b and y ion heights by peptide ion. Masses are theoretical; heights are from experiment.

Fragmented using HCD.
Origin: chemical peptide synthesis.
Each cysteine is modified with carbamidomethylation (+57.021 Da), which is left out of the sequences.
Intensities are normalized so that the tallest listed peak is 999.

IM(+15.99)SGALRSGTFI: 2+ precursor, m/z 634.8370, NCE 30
132.102 70 y1
261.127 250 b2
279.170 160 y2
348.159 50 b3
405.180 40 b4
495.755 60 b10++
524.271 10 y5
569.290 80 b11++
578.295 60 y11++
680.373 70 y6
745.403 30 b7
793.457 90 y7
864.494 60 y8
889.456 20 b9
921.515 190 y9
990.504 160 b10
1008.547 999 y10
1137.572 60 b11
1155.583 100 y11

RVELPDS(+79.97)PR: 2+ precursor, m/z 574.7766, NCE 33
175.119 150 y1
272.172 999 y2
385.219 100 b3
439.170 40 y3
498.303 120 b4
595.356 30 b5
710.383 190 b6

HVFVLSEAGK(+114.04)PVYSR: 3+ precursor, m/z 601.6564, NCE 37
175.119 130 y1
237.135 190 b2
262.151 30 y2
311.171 70 y5++
384.203 140 b3
425.214 140 y3
432.240 20 y6++
483.271 170 b4
524.283 90 y4
596.355 90 b5
604.307 50 y10++
621.336 999 y5
683.388 40 b6
812.430 50 b7
863.473 60 y6
883.467 30 b8
920.495 130 y7
940.489 40 b9
991.532 80 y8
1120.575 20 y9
1207.607 50 y10

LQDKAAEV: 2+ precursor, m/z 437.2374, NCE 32
118.086 829 y1
242.150 519 b2
247.129 80 y2
357.177 140 b3
389.203 140 y4
485.272 80 b4
517.298 260 y5
556.309 250 b5
632.325 999 y6
756.389 370 b7
760.384 400 y7

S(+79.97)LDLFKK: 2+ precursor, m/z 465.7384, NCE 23
147.113 500 y1
275.208 70 y2
281.090 210 b2
325.697 140 y5++
382.239 330 y6++
422.276 200 y3
535.360 400 y4
650.387 999 y5

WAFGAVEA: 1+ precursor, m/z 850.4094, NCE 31
219.098 120 y2
258.124 999 b2
318.166 160 y3
405.192 260 b3
462.214 290 b4
533.251 749 b5
593.293 150 y6
632.319 480 b6
761.362 100 b7

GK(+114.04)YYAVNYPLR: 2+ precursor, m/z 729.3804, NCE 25
175.119 50 y1
288.203 10 y2
300.167 350 b2
385.256 270 y3
463.230 330 b3
548.319 130 y4
579.801 20 y9++
626.293 170 b4
662.362 320 y5
697.330 120 b5
700.870 110 y10++
761.430 300 y6
796.399 140 b6
832.468 500 y7
910.442 50 b7
995.531 659 y8
1073.505 110 b8
1158.594 999 y9
1283.642 10 b10

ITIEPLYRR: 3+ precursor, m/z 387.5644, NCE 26
175.119 20 y1
215.139 80 b2
352.714 220 y5++
417.235 90 y6++
473.777 529 y7++
524.301 999 y8++
704.420 50 y5
833.463 10 y6